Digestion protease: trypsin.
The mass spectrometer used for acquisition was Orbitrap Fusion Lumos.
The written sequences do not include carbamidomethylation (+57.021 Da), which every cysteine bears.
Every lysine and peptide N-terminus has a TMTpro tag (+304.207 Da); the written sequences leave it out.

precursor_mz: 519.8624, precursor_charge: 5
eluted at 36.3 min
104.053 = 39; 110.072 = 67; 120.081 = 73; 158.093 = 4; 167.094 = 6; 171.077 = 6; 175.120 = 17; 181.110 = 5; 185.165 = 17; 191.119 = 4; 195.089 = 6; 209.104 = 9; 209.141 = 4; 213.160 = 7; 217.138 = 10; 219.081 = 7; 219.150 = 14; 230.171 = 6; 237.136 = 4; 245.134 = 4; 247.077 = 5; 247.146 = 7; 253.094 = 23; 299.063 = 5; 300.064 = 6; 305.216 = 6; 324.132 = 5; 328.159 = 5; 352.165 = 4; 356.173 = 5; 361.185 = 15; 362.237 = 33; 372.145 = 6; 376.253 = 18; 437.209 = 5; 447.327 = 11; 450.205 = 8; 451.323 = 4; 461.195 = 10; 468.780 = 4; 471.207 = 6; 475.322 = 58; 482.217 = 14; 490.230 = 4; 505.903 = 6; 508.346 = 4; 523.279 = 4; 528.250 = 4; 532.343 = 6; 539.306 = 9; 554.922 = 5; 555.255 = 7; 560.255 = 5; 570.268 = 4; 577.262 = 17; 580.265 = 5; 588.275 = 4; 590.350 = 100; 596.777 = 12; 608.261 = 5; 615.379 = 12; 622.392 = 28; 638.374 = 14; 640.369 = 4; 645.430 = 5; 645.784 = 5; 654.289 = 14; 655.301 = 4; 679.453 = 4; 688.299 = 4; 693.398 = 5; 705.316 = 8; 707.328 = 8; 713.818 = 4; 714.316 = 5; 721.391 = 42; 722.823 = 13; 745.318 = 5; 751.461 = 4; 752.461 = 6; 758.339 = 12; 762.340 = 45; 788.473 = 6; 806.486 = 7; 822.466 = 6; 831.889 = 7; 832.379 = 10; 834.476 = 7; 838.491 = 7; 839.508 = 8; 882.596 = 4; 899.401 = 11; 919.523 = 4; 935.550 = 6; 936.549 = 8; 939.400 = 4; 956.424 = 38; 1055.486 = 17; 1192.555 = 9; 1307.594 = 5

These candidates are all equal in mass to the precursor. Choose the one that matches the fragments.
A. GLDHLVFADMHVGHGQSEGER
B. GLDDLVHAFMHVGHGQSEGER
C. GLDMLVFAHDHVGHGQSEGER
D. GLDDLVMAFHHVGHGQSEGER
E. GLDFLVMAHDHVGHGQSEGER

C fits best. Tally of matched b and y ions: 16 for A, 17 for B, 25 for C, 17 for D and 22 for E.

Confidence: confident, 99%
Marked peaks:
imm. M: 104.053
imm. H: 110.072
imm. F: 120.081
y1-17: 158.093
int GH-28: 167.094
y1: 175.120
int AH-28: 181.110
int LV-28: 185.165
int GH: 195.089
int AH: 209.104
int HV-28: 209.141
int LV: 213.160
int ML-28: 217.138
int DM-28: 219.081
int VF-28: 219.150
int HV: 237.136
int ML: 245.134
int DM: 247.077
int VF: 247.146
int HD: 253.094
cleaved tag: 305.216
int AHD: 324.132
int DHV: 352.165
int FAH: 356.173
y3: 361.185
b1: 362.237
a2: 447.327
y8(2+): 450.205
int AHDH: 461.195
b2: 475.322
y13(3+): 482.217
y4: 490.230
y14(3+): 505.903
y10(2+): 528.250
y15(3+): 554.922
y15(3+) iso1: 555.255
y5: 577.262
b3: 590.350
y11(2+): 596.777
y12-17(2+): 645.784
y12(2+): 654.289
y6-17: 688.299
a4: 693.398
y6: 705.316
y13-18(2+): 713.818
y13-17(2+): 714.316
b4: 721.391
y13(2+): 722.823
y7-17: 745.318
y14(2+): 758.339
y7: 762.340
b5: 834.476
y8: 899.401
y9-17: 939.400
y9: 956.424
y10: 1055.486
y11: 1192.555
y12: 1307.594